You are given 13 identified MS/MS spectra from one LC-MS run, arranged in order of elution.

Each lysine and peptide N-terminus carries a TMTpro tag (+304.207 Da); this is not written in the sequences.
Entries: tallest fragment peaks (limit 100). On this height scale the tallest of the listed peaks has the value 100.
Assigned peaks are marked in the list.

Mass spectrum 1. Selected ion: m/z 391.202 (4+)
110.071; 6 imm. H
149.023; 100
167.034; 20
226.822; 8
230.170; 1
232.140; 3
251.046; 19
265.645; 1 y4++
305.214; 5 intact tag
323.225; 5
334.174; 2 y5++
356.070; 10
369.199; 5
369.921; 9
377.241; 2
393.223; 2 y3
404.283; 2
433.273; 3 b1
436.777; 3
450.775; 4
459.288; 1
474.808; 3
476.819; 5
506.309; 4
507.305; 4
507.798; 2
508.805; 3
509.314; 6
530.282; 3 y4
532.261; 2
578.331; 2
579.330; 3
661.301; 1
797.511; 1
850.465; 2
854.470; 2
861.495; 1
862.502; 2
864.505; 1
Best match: QAEFDHHAFR, good
Formula: C64[13C]7H101N19[15N]2O19
Theoretical neutral mass: 1560.7758 Da
Cleavages seen: 4 of 9
Residues the ladder does not order: A2-D5, A8-R10

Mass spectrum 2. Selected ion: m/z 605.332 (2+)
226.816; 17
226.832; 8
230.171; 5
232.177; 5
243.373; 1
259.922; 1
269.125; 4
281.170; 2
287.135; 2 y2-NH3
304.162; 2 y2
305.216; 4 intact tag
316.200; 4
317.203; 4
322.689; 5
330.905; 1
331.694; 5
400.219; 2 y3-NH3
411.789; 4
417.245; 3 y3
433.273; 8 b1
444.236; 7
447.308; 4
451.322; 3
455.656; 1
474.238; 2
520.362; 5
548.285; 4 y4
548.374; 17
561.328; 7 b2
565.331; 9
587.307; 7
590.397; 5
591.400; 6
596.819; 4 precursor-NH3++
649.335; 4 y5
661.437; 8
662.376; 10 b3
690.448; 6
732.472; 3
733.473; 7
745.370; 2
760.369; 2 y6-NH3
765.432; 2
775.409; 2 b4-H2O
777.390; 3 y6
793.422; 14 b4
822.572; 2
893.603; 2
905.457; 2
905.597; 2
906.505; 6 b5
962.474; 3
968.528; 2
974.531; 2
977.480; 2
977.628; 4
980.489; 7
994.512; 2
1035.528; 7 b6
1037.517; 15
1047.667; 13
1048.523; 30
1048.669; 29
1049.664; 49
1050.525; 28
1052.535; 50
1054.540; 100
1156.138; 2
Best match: QQTMLER, good
Formula: C44[13C]7H89N13[15N]2O16S
Theoretical neutral mass: 1208.6508 Da
Cleavages seen: 6 of 6
Residues the ladder does not order: none

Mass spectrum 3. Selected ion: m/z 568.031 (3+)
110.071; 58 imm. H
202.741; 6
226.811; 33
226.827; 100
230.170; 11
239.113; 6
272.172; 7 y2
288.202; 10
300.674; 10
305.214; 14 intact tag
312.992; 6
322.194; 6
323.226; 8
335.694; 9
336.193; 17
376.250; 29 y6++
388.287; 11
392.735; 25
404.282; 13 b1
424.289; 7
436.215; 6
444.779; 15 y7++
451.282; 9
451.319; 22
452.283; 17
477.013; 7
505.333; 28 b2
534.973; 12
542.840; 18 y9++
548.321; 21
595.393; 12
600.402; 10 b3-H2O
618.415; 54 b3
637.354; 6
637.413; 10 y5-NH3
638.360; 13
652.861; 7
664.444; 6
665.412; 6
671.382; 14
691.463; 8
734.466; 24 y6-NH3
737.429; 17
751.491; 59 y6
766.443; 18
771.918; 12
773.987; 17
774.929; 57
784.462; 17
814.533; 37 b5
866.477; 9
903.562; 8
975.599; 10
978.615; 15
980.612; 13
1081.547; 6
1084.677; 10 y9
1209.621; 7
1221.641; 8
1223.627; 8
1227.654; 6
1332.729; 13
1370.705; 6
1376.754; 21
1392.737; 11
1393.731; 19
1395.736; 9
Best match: VTIPVHPIIRPR, firm
Formula: C73[13C]7H137N21[15N]2O17
Theoretical neutral mass: 1701.0738 Da
Cleavages seen: 6 of 11
Residues the ladder does not order: P4-V5, P7-R10, P11-R12

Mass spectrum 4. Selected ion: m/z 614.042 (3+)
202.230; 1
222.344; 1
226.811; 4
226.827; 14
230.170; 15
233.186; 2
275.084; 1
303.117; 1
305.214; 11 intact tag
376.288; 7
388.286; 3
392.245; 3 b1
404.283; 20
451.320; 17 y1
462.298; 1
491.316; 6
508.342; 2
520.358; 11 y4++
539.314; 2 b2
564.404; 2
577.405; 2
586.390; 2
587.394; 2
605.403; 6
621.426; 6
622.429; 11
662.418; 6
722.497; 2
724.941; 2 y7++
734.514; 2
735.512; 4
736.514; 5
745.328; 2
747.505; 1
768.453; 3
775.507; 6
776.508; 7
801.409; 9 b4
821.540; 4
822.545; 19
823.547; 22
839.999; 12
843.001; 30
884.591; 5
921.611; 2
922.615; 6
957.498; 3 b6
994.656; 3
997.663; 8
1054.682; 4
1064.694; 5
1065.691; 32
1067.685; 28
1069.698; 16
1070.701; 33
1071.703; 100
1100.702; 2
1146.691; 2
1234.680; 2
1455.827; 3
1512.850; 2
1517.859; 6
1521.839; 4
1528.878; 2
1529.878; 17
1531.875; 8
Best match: SFFDGVKK, good
Formula: C68[13C]21H141N13[15N]6O21
Theoretical neutral mass: 1839.1076 Da
Cleavages seen: 5 of 7
Residues the ladder does not order: F3-D4, G5-V6

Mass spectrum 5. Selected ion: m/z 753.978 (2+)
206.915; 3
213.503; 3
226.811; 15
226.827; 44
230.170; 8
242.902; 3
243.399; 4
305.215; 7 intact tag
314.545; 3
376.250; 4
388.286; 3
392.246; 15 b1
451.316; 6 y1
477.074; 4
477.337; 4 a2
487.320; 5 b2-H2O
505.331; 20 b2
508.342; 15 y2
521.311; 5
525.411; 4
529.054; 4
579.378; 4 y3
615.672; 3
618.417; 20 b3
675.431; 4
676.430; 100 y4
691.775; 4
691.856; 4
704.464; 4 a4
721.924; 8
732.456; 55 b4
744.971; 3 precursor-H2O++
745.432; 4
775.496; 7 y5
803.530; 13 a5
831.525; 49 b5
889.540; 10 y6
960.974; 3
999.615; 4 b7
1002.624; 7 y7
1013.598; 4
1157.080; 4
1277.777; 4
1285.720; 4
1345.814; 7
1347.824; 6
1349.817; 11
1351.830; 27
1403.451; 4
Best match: SLLNVPAGK, firm
Formula: C56[13C]14H121N13[15N]4O18
Theoretical neutral mass: 1505.9427 Da
Cleavages seen: 8 of 8
Residues the ladder does not order: none

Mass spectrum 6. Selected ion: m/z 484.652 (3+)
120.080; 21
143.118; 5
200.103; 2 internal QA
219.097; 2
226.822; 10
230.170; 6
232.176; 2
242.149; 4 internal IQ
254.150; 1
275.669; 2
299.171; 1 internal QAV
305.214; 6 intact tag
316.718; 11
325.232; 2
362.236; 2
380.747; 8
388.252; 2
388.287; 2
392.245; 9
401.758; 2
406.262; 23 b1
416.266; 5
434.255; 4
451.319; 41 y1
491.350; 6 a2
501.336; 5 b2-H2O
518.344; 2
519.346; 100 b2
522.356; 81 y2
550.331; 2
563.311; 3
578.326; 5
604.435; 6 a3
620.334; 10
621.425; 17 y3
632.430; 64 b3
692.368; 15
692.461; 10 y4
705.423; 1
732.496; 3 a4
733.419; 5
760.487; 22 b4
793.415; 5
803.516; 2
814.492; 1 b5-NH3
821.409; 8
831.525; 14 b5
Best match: TLIQAVAK, firm
Formula: C54[13C]14H120N12[15N]4O17
Theoretical neutral mass: 1450.9368 Da
Cleavages seen: 7 of 7
Residues the ladder does not order: none

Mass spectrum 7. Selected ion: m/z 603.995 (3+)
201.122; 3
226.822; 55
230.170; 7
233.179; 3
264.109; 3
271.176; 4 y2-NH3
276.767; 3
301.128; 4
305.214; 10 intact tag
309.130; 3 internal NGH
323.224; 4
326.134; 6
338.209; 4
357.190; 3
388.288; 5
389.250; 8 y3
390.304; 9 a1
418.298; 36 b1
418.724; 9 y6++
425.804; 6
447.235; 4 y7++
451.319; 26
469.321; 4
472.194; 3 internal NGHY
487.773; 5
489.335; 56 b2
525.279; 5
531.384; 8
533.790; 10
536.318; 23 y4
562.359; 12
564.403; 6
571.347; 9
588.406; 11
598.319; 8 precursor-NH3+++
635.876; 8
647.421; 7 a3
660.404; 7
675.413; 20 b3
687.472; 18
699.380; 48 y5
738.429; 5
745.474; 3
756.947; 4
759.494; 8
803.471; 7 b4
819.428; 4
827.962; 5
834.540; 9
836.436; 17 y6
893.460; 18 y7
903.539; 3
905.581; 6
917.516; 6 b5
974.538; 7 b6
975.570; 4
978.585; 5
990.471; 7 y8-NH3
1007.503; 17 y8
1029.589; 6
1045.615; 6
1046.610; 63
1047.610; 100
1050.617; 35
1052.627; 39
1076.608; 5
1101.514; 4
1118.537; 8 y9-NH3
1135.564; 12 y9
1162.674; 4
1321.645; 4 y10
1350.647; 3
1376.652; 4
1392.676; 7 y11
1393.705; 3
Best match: LAWQNGHYFTLR, firm
Formula: C79[13C]7H125N21[15N]2O20
Theoretical neutral mass: 1808.9647 Da
Cleavages seen: 9 of 11
Residues the ladder does not order: T10-R12
Probable co-eluting peptide: GLIVFAQR (2+), giving b3 588.406, b4 687.472, b5 834.540, b6 905.581

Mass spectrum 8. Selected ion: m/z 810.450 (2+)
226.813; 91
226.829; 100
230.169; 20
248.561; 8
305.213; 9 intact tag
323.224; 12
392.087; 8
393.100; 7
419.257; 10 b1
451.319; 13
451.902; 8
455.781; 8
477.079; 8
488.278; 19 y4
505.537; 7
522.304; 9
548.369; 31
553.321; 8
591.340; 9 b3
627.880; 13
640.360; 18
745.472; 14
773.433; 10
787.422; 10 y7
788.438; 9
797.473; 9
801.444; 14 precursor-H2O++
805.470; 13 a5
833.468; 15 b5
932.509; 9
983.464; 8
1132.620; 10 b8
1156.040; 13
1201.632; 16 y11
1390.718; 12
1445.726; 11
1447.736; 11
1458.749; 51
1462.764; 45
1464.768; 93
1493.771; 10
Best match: NATLEVAEALER, good
Formula: C63[13C]7H119N17[15N]2O24
Theoretical neutral mass: 1618.8851 Da
Cleavages seen: 4 of 11
Residues the ladder does not order: A2-T3, L4-E5, V6-E8, A9-R12

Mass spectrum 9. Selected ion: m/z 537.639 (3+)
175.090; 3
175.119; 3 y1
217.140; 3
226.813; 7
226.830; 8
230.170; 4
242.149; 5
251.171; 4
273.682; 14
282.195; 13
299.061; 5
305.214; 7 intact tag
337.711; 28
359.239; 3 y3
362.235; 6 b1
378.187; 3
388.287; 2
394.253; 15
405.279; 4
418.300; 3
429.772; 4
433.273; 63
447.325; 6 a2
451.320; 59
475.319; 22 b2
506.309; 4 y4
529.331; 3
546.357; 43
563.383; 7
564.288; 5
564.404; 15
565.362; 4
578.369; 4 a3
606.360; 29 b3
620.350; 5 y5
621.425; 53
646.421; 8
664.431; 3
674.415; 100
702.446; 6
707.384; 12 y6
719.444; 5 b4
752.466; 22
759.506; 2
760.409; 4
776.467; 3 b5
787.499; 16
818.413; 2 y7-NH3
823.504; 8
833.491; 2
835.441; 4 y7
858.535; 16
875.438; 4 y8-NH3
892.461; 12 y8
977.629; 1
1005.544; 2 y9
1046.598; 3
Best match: GIMLGQSNFLAR, firm
Formula: C65[13C]7H120N18[15N]2O19S
Theoretical neutral mass: 1609.8935 Da
Cleavages seen: 10 of 11
Residues the ladder does not order: L10-A11
Probable co-eluting peptide: QLQIAMGLK (3+), giving y1 451.320, b2 546.357, y2 564.404, y3 621.425, b3 674.415, y4 752.466, b4 787.499, y5 823.504, b5 858.535, b7 1046.598

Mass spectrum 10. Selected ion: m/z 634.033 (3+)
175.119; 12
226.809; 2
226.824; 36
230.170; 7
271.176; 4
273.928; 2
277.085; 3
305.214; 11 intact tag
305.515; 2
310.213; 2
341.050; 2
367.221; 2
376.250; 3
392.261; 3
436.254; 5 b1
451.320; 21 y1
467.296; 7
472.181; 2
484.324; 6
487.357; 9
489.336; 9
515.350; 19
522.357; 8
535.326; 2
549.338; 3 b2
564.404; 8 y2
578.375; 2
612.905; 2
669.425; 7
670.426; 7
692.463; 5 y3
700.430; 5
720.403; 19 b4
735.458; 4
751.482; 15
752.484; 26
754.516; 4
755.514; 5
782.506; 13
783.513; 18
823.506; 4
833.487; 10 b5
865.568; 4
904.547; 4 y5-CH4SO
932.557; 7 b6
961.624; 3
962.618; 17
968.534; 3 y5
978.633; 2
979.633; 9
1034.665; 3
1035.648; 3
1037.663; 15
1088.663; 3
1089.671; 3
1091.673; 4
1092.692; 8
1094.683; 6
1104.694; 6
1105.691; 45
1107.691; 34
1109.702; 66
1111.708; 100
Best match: MIGNLVM[Oxidation]EQLK, good
Formula: C71[13C]14H148N16[15N]4O23S2
Theoretical neutral mass: 1899.0819 Da
Cleavages seen: 8 of 10
Residues the ladder does not order: G3-N4, M7-E8

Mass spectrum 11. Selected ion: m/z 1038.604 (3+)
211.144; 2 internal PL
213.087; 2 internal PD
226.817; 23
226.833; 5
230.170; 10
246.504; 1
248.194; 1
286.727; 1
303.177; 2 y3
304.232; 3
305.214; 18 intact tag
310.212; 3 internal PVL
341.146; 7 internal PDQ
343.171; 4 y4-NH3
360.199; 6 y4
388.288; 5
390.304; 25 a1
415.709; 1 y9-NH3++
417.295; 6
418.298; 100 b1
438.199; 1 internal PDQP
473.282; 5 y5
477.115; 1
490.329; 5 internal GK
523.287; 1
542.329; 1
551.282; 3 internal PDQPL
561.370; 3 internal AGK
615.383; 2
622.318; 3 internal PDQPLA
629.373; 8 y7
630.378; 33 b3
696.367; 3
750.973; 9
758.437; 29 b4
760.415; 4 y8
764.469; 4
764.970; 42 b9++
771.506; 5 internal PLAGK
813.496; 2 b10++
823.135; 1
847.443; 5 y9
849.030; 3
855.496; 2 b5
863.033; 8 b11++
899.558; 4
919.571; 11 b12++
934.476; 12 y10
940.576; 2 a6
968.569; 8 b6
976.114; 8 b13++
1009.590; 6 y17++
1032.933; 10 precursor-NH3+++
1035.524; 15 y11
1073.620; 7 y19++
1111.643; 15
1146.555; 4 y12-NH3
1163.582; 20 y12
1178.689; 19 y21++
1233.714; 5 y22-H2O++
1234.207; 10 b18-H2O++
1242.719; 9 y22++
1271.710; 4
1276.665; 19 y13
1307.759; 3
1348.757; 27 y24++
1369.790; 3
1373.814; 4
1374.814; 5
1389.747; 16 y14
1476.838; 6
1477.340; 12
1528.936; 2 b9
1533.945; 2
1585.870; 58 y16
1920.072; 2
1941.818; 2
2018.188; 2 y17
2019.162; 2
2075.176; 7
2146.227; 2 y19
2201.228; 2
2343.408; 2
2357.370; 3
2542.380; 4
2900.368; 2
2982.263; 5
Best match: LPDQPLAGKPVLIQTSSMGVIGGAR, firm
Formula: C126[13C]14H239N33[15N]4O39S
Theoretical neutral mass: 3112.7928 Da
Cleavages seen: 19 of 24
Residues the ladder does not order: P2-D3, A7-G8, G19-V20, G23-R25

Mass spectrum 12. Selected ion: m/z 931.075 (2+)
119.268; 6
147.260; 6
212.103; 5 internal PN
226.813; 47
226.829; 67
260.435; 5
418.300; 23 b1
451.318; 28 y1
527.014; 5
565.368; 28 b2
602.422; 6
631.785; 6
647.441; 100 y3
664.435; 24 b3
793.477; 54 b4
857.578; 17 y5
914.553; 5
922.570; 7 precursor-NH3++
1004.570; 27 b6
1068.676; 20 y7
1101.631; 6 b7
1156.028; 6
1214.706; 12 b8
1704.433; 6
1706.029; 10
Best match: LFVEPNPIPVK, firm
Formula: C77[13C]14H147N15[15N]4O21
Theoretical neutral mass: 1860.1370 Da
Cleavages seen: 8 of 10
Residues the ladder does not order: P5-N6, P9-V10

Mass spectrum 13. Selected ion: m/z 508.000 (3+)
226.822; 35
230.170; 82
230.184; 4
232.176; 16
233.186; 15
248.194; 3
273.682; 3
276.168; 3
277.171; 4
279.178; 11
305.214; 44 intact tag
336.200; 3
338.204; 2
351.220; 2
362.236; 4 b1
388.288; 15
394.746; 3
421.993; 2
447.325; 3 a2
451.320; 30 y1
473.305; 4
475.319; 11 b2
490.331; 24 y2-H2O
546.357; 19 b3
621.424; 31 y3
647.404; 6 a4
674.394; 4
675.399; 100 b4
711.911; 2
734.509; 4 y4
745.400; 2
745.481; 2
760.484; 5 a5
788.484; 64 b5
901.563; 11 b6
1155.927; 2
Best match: GIAEIIIGK, firm
Formula: C58[13C]14H126N12[15N]4O18
Theoretical neutral mass: 1520.9787 Da
Cleavages seen: 7 of 8
Residues the ladder does not order: I7-G8

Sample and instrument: The sample was digested using trypsin. The peptides were measured on Orbitrap Fusion Lumos.